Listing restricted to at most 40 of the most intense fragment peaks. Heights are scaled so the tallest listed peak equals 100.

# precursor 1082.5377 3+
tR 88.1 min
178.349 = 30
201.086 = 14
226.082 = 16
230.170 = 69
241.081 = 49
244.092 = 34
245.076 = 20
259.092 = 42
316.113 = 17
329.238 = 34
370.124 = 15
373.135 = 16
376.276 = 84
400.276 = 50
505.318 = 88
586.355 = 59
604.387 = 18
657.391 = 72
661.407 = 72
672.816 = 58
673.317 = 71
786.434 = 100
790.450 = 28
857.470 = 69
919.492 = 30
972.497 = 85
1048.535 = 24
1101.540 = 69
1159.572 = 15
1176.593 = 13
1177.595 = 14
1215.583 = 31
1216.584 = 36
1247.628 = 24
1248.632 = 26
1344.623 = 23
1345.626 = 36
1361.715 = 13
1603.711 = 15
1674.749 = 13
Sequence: [+229.1629]-VAWAEADENEEEAVILAQEEEGVEK[+229.1629] - 0.99
Modifications: a TMT 6/10/11-plex tag on the N-terminus and a TMT 6/10/11-plex tag on K25
Molecular formula: C135[13C]8H223N31[15N]2O52
Protein match: DDRGK domain-containing protein 1 (DDRGK1, Q96HY6)
Protein positions: 83-107
Taxon: Homo sapiens
Neutral mass: 3244.591 Da
Residues whose order the peaks leave open: E11-L16
Peak assignments:
| m/z | ion |
|---|---|
| 376.276 | y1 |
| 505.318 | y2 |
| 604.387 | y3 |
| 661.407 | y4 |
| 790.450 | y5 |
| 919.492 | y6 |
| 1048.535 | y7 |
| 1176.593 | y8 |
| 1247.628 | y9 |
| 329.238 | b1 |
| 400.276 | b2 |
| 586.355 | b3 |
| 657.391 | b4 |
| 786.434 | b5 |
| 857.470 | b6 |
| 972.497 | b7 |
| 1101.540 | b8 |
| 1215.583 | b9 |
| 1344.623 | b10 |
| 1159.572 | y8-NH3 |
| 201.086 | internal AE |
| 226.082 | internal EN-H2O |
| 241.081 | internal EE-H2O |
| 244.092 | internal EN |
| 245.076 | internal DE |
| 259.092 | internal EE |
| 316.113 | internal EAD |
| 373.135 | internal ENE |
| 230.170 | tag ion |
| 1177.595 | y8 13C |
| 1216.584 | b9 13C |
| 1248.632 | y9 13C |
| 1345.626 | b10 13C |

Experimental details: Species listed for the study: Homo sapiens and Mus musculus. Conditions of this sample: material: patient-derived xenograft tumor; clinical group: ER-positive breast cancer; fraction: 05. Proteolysis: trypsin. The mass spectrometer used was LTQ Orbitrap, with HCD as the fragmentation method.